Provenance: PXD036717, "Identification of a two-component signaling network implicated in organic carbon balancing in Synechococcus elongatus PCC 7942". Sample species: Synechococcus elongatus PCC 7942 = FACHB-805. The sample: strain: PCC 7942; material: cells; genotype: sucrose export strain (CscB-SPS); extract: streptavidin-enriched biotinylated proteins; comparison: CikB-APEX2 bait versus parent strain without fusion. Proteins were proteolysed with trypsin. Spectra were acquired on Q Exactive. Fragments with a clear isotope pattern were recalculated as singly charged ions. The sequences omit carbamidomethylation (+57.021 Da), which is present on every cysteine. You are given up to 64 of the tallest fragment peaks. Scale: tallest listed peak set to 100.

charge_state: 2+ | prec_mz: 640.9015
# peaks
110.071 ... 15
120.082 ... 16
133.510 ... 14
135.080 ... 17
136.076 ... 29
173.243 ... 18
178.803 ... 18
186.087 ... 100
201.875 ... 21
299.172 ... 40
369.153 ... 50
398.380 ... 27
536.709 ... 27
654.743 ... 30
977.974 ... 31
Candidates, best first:
* ANLVAPIVVEKK | 60%
Observed mass: 1279.788 Da
Matched peaks: 186.087: b2; 299.172: b3